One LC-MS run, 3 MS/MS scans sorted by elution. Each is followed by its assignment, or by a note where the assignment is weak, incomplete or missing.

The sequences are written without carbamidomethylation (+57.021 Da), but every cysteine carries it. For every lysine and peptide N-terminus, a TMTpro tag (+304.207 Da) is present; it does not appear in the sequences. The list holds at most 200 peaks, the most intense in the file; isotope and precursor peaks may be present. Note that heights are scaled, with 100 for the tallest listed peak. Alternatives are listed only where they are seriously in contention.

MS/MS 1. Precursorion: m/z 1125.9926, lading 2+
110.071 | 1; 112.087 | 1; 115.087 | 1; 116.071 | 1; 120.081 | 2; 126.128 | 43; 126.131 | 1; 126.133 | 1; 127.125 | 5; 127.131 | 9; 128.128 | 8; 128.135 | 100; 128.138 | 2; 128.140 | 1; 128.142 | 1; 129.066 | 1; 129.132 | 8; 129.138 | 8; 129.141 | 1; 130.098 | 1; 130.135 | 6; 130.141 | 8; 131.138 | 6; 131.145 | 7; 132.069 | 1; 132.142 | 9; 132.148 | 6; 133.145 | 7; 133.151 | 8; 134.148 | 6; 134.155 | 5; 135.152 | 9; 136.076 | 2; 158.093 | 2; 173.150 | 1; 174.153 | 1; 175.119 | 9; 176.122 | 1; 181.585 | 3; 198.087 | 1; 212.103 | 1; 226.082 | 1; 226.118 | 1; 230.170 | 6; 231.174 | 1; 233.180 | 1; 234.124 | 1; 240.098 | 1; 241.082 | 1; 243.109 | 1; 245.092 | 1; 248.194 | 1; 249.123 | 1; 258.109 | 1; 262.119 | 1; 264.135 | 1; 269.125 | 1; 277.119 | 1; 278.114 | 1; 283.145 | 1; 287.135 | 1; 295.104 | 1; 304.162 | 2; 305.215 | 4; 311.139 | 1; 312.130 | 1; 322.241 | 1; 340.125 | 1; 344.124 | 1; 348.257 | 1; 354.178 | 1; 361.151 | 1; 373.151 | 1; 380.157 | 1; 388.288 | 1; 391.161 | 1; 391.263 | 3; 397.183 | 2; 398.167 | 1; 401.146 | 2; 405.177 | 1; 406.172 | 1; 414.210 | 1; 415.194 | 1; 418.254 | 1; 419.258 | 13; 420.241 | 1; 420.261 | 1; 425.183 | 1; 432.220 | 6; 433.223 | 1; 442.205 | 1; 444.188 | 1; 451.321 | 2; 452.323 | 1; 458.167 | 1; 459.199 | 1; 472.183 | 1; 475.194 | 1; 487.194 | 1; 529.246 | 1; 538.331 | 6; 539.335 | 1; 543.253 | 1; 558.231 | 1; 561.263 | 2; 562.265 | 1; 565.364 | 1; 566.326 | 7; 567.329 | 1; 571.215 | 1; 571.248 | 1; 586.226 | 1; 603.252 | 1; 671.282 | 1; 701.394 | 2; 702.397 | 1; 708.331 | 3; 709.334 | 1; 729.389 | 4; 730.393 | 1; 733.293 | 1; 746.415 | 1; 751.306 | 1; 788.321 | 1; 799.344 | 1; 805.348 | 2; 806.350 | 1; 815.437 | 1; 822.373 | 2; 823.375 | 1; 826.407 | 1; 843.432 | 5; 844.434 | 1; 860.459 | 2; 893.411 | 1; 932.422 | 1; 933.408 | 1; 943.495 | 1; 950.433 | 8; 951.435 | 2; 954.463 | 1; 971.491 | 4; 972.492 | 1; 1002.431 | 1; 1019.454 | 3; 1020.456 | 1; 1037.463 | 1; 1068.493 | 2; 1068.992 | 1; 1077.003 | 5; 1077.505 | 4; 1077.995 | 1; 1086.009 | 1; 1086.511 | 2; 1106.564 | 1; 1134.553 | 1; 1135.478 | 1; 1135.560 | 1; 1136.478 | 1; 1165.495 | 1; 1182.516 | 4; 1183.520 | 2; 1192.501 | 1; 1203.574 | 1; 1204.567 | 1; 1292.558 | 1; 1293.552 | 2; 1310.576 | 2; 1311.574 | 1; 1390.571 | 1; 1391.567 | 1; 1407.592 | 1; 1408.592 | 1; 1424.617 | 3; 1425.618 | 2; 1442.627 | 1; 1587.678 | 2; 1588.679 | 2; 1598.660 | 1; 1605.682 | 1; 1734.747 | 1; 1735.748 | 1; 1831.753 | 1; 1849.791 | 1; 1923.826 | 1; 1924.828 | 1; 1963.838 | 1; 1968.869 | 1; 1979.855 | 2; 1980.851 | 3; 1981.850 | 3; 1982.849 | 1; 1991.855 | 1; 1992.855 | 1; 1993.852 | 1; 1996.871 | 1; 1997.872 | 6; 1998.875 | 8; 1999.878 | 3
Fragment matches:
| m/z | ion |
|---|---|
| 175.119 | y1 +R |
| 304.162 | y2 +E |
| 432.220 | y3 +Q |
| 561.263 | y4 +E |
| 708.331 | y5 +F |
| 822.373 | y6 +N |
| 893.411 | y7 +A |
| 950.433 | y8 +G |
| 419.258 | b1 +N |
| 566.326 | b2 +F |
| 729.389 | b3 +Y |
| 843.432 | b4 +N |
| 971.491 | b5 +Q |
| 1134.553 | b6 +Y |
| 158.093 | y1-NH3 |
| 287.135 | y2-NH3 |
| 414.210 | y3-H2O |
| 415.194 | y3-NH3 |
| 543.253 | y4-H2O |
| 805.348 | y6-NH3 |
| 932.422 | y8-H2O |
| 933.408 | y8-NH3 |
| 1019.454 | y9-H3PO4 |
| 1182.516 | y10-H3PO4 |
| 1310.576 | y11-H3PO4 |
| 1424.617 | y12-H3PO4 |
| 1587.678 | y13-H3PO4 |
| 1734.747 | y14-H3PO4 |
| 826.407 | b4-NH3 |
| 954.463 | b5-NH3 |
| 1203.574 | b7-H3PO4 |
| 391.263 | a1 |
| 538.331 | a2 |
| 701.394 | a3 |
| 815.437 | a4 |
| 943.495 | a5 |
| 1106.564 | a6 |
| 1077.003 | p-H3PO4++ |
| 129.066 | GA internal |
| 234.124 | NF-CO internal |
| 240.098 | EQ-H2O internal |
| 243.109 | NQ internal |
| 249.123 | FE-CO internal |
| 258.109 | EQ internal |
| 262.119 | NF internal |
| 277.119 | FE internal |
| 278.114 | YN internal |
| 283.145 | FY-CO internal |
| 311.139 | FY internal |
| 373.151 | NFE-H2O internal |
| 391.161 | NFE internal |
| 405.177 | FEQ internal |
| 406.172 | YNQ internal |
| 425.183 | FYN internal |
| 112.087 | imm. R-NH3 |
| 120.081 | imm. F |
| 136.076 | imm. Y |
| 305.215 | intact tag |
| 126.128 | reporter ion |
| 126.131 | reporter ion |
| 126.133 | reporter ion |
| 127.125 | reporter ion |
| 127.131 | reporter ion |
| 128.128 | reporter ion |
| 128.135 | reporter ion |
| 128.138 | reporter ion |
| 128.140 | reporter ion |
| 128.142 | reporter ion |
| 129.132 | reporter ion |
| 129.138 | reporter ion |
| 129.141 | reporter ion |
| 130.135 | reporter ion |
| 130.141 | reporter ion |
| 131.138 | reporter ion |
| 131.145 | reporter ion |
| 132.142 | reporter ion |
| 132.148 | reporter ion |
| 133.145 | reporter ion |
| 133.151 | reporter ion |
| 134.148 | reporter ion |
| 134.155 | reporter ion |
| 135.152 | reporter ion |
| 176.122 | y1 isotope |
| 420.261 | b1 isotope |
| 433.223 | y3 isotope |
| 539.335 | a2 isotope |
| 562.265 | y4 isotope |
| 567.329 | b2 isotope |
| 702.397 | a3 isotope |
| 709.334 | y5 isotope |
| 730.393 | b3 isotope |
| 806.350 | y6-NH3 isotope |
| 823.375 | y6 isotope |
| 844.434 | b4 isotope |
| 951.435 | y8 isotope |
| 972.492 | b5 isotope |
| 1020.456 | y9-H3PO4 isotope |
| 1077.505 | p-H3PO4++ isotope |
| 1135.560 | b6 isotope |
| 1183.520 | y10-H3PO4 isotope |
| 1204.567 | b7-H3PO4 isotope |
| 1311.574 | y11-H3PO4 isotope |
| 1425.618 | y12-H3PO4 isotope |
| 1588.679 | y13-H3PO4 isotope |
| 1735.748 | y14-H3PO4 isotope |
Putative peptide: NFYNQYS[Phospho]GANFEQER
Confidence in the match: 99%
Lower-ranked matches: none
Modified residues: phosphorylation on S7 | Chemical formula: C90[13C]7H137N24[15N]2O34P | Monoisotopic mass: 2249.9704 Da | Protein match: Inner membrane complex protein 1c, putative (PF3D7_1003600, Q8IK01) | Neutral mass: 2249.971 Da

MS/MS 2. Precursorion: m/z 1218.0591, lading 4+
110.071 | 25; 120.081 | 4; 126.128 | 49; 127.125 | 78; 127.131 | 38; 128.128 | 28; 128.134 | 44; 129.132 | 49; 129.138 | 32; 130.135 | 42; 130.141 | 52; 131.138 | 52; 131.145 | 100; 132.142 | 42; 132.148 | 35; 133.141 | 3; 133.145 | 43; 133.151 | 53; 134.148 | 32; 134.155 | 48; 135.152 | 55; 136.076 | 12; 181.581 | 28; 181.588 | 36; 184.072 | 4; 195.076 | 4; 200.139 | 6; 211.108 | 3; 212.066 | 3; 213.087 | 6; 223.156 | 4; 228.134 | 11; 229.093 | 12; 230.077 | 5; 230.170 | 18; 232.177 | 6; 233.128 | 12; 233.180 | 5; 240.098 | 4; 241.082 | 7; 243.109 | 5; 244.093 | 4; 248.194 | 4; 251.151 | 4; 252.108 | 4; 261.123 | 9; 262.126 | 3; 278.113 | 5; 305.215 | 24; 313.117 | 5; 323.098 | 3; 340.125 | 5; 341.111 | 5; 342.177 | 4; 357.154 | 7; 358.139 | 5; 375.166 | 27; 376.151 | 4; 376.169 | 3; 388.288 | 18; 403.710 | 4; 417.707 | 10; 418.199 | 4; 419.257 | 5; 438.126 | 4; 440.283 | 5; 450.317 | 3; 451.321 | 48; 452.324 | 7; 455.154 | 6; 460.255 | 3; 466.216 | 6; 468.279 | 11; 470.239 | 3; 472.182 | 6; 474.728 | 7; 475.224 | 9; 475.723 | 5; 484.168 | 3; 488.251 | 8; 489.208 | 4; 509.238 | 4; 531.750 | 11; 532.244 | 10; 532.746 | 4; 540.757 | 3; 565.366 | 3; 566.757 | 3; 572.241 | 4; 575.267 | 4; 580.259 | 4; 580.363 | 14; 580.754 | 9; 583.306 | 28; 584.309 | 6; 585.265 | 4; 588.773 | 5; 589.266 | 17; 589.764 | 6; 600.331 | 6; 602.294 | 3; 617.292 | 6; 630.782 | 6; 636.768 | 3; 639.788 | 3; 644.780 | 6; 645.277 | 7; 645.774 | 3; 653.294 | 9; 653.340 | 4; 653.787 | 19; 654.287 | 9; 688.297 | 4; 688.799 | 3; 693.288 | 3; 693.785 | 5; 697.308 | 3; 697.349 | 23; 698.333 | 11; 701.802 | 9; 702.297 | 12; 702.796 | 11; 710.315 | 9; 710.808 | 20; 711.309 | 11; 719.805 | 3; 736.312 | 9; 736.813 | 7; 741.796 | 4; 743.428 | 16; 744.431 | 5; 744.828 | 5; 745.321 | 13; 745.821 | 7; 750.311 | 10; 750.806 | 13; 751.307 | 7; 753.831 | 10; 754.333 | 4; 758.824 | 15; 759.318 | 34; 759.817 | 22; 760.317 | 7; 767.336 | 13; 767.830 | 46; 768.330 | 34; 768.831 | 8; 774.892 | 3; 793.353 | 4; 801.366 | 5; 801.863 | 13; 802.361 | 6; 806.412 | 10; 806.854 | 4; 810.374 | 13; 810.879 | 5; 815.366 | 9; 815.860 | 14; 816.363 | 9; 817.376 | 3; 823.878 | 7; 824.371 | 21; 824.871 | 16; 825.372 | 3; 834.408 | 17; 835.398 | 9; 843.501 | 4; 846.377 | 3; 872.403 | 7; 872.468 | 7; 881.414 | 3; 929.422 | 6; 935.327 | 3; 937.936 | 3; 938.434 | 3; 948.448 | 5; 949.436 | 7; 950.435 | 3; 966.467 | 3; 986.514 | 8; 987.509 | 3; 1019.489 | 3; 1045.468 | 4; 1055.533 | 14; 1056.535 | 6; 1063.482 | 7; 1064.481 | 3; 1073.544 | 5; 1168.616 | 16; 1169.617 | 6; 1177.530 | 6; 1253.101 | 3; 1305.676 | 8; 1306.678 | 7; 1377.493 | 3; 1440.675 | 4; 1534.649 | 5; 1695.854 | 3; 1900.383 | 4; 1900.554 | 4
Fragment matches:
| m/z | ion |
|---|---|
| 451.321 | y1 +K |
| 580.363 | y2 +E |
| 743.428 | y3 +Y |
| 872.468 | y4 +E |
| 986.514 | y5 +N |
| 1073.544 | y6 +S |
| 468.279 | b1 +Y |
| 583.306 | b2 +D |
| 697.349 | b3 +N |
| 834.408 | b4 +H |
| 417.707 | b4++ |
| 948.448 | b5 +N |
| 474.728 | b5++ |
| 1063.482 | b6 +N[Deamidated] |
| 532.244 | b6++ |
| 1177.530 | b7 +N |
| 589.266 | b7++ |
| 653.787 | b8++ +E |
| 710.808 | b9++ +N |
| 1534.649 | b10 +N |
| 767.830 | b10++ |
| 824.371 | b11++ +L |
| 937.936 | b13++ +IN |
| 1055.533 | y6-H2O |
| 1168.616 | y7-H2O |
| 1305.676 | y8-H2O |
| 653.340 | y8-H2O++ |
| 774.892 | y10-NH3++ |
| 817.376 | b4-NH3 |
| 466.216 | b5-NH3++ |
| 1045.468 | b6-H2O |
| 580.259 | b7-H2O++ |
| 580.754 | b7-NH3++ |
| 644.780 | b8-H2O++ |
| 645.277 | b8-NH3++ |
| 701.802 | b9-H2O++ |
| 702.297 | b9-NH3++ |
| 758.824 | b10-H2O++ |
| 759.318 | b10-NH3++ |
| 815.366 | b11-H2O++ |
| 815.860 | b11-NH3++ |
| 872.403 | b12-NH3++ |
| 929.422 | b13-NH3++ |
| 440.283 | a1 |
| 806.412 | a4 |
| 200.139 | NL-CO internal |
| 223.156 | HI-CO internal |
| 228.134 | NL internal |
| 229.093 | NN internal |
| 230.077 | DN internal |
| 243.109 | QN internal |
| 244.093 | NE internal |
| 251.151 | HI internal |
| 252.108 | NH internal |
| 340.125 | NEN-H2O internal |
| 342.177 | NNL internal |
| 357.154 | QNN internal |
| 358.139 | NEN internal |
| 472.182 | NENN internal |
| 110.071 | imm. H |
| 120.081 | imm. F |
| 136.076 | imm. Y |
| 305.215 | intact tag |
| 126.128 | reporter ion |
| 127.125 | reporter ion |
| 127.131 | reporter ion |
| 128.128 | reporter ion |
| 128.134 | reporter ion |
| 129.132 | reporter ion |
| 129.138 | reporter ion |
| 130.135 | reporter ion |
| 130.141 | reporter ion |
| 131.138 | reporter ion |
| 131.145 | reporter ion |
| 132.142 | reporter ion |
| 132.148 | reporter ion |
| 133.141 | reporter ion |
| 133.145 | reporter ion |
| 133.151 | reporter ion |
| 134.148 | reporter ion |
| 134.155 | reporter ion |
| 135.152 | reporter ion |
| 452.324 | y1 isotope |
| 532.746 | b6++ isotope |
| 584.309 | b2 isotope |
| 589.764 | b7++ isotope |
| 645.774 | b8-NH3++ isotope |
| 654.287 | b8++ isotope |
| 702.796 | b9-NH3++ isotope |
| 711.309 | b9++ isotope |
| 744.431 | y3 isotope |
| 759.817 | b10-NH3++ isotope |
| 760.317 | b10-NH3++ 2nd isotope |
| 768.330 | b10++ isotope |
| 768.831 | b10++ 2nd isotope |
| 816.363 | b11-NH3++ isotope |
| 824.871 | b11++ isotope |
| 825.372 | b11++ 2nd isotope |
| 938.434 | b13++ isotope |
| 987.509 | y5 isotope |
| 1056.535 | y6-H2O isotope |
| 1064.481 | b6 isotope |
| 1169.617 | y7-H2O isotope |
| 1306.678 | y8-H2O isotope |
Putative peptide: YDNHNN[Deamidated]NENNLINPY[Phospho]NLEQNNQTFNQHISNEYEK via the M+1 peak
Confidence in the match: 35%
Lower-ranked matches: YDNHN[Deamidated]NNENNLINPY[Phospho]NLEQNNQTFNQHISNEYEK via the M+1 peak (confidence 30%); YDNHNNNENNLINPYNLEQNNQTFNQHIS[Phospho]NEYEK via the M+2 peak (confidence 10%); YDNHNNN[Deamidated]ENNLINPY[Phospho]NLEQNNQTFNQHISNEYEK via the M+1 peak (confidence 10%)
Protein match: H(+)-exporting diphosphatase (PF3D7_1235200, Q8I570) | Neutral mass: 4868.207 Da (M+1 peak)

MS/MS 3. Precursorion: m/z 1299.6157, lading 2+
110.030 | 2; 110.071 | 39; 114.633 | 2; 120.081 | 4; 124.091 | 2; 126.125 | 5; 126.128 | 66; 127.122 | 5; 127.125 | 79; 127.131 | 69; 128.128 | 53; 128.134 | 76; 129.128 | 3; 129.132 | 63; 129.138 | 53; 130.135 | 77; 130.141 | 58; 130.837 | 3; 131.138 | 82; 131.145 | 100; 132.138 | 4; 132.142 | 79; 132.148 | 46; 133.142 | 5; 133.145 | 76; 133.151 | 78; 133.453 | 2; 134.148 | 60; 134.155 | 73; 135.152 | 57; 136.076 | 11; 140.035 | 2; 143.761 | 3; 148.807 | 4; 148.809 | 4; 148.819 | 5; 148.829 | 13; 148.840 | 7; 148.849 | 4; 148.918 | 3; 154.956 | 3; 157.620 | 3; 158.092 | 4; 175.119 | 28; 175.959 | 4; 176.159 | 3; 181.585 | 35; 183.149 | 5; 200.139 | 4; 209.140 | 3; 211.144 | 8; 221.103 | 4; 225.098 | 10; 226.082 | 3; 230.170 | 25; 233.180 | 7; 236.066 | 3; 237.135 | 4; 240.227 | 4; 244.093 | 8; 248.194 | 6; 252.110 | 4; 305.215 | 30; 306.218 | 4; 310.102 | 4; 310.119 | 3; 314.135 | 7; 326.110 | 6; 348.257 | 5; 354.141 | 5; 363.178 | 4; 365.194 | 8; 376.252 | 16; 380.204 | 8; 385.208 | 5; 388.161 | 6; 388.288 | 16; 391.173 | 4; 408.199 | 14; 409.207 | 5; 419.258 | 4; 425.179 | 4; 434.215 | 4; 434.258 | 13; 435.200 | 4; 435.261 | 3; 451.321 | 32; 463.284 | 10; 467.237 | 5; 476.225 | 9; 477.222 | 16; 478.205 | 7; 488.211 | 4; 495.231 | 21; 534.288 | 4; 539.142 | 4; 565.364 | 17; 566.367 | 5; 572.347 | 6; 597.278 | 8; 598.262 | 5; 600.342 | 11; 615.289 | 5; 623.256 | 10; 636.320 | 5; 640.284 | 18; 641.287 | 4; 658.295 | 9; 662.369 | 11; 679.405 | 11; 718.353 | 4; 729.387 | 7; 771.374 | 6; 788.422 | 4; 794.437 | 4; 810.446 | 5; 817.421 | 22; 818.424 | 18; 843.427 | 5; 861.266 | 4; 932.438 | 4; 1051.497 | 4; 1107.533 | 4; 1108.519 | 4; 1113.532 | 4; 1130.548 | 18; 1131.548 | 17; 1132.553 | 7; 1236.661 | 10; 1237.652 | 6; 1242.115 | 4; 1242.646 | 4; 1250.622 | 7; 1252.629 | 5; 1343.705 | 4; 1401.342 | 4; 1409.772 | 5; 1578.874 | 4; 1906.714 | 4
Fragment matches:
| m/z | ion |
|---|---|
| 175.119 | y1 +R |
| 476.225 | y3 +WD |
| 718.353 | y5 +LE |
| 817.421 | y6 +V |
| 932.438 | y7 +D |
| 1130.548 | y9 +PT |
| 376.252 | b1 +A |
| 463.284 | b2 +S |
| 600.342 | b3 +H |
| 729.387 | b4 +E |
| 843.427 | b5 +N |
| 158.092 | y1-NH3 |
| 348.257 | a1 |
| 572.347 | a3 |
| 314.135 | PTD internal |
| 354.141 | SHE internal |
| 110.071 | imm. H |
| 305.215 | intact tag |
| 126.125 | reporter ion |
| 126.128 | reporter ion |
| 127.122 | reporter ion |
| 127.125 | reporter ion |
| 127.131 | reporter ion |
| 128.128 | reporter ion |
| 128.134 | reporter ion |
| 129.128 | reporter ion |
| 129.132 | reporter ion |
| 129.138 | reporter ion |
| 130.135 | reporter ion |
| 130.141 | reporter ion |
| 131.138 | reporter ion |
| 131.145 | reporter ion |
| 132.138 | reporter ion |
| 132.142 | reporter ion |
| 132.148 | reporter ion |
| 133.142 | reporter ion |
| 133.145 | reporter ion |
| 133.151 | reporter ion |
| 134.148 | reporter ion |
| 134.155 | reporter ion |
| 135.152 | reporter ion |
| 306.218 | intact tag isotope |
| 818.424 | y6 isotope |
| 1131.548 | y9 isotope |
| 1132.553 | y9 2nd isotope |
Putative peptide: ASHENTSGS[Phospho]LVPTDVLEWDR via the M+1 peak
Confidence in the match: 45%
Lower-ranked matches: ASHENTS[Phospho]GSLVPTDVLEWDR via the M+1 peak (confidence 40%); ASHENT[Phospho]SGSLVPTDVLEWDR via the M+1 peak (confidence 10%)
Protein match: histone acetyltransferase (PF3D7_0416400, C0H4A7) | Neutral mass: 2597.217 Da (M+1 peak)

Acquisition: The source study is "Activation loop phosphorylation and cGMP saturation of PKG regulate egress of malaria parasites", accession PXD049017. Sample organism: Plasmodium falciparum 3D7. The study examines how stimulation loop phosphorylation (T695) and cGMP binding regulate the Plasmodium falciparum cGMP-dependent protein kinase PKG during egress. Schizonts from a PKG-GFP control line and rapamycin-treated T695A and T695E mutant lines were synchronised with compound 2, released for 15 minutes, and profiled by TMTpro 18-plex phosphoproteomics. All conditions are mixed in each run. Sample conditions: strain: 3D7; material: schizonts; treatment: compound 2 for 2 h then washout for 15 min; extract: phosphopeptides (SMOAC TiO2 and Fe-NTA), high pH reversed-phase fraction; tmt mix: PKG-GFP control, pkg T695A and pkg T695E lines (rapamycin treated), 3 biological x 2 technical replicates; fraction: 4. Proteins were proteolysed with trypsin. Data were collected with HCD fragmentation on Orbitrap Eclipse.